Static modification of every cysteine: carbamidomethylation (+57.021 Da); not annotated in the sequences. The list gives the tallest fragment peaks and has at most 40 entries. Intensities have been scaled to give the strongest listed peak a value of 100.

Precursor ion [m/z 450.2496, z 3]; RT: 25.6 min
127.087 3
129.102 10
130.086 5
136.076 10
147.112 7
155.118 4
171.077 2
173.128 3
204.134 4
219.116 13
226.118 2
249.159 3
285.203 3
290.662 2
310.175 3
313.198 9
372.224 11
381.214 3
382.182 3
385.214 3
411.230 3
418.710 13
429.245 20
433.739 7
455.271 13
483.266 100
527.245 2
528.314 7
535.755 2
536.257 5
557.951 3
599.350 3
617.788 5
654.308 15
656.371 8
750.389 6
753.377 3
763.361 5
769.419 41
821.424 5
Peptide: YQAPPIVPAHQK
Assignment confidence: unlikely
Ions assigned:
y1 147.11
y4 483.27
y5²⁺ 290.66
b7 769.42
y1-H2O 129.10
y1-NH3 130.09
immonium Y 136.08

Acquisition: The sample under study is from Homo sapiens. Recorded for this sample: material: brain; extract: sarkosyl-insoluble fraction; method: label-free LC-MS/MS, Q Exactive Plus. Enzyme: trypsin. Ion dissociation was performed by HCD.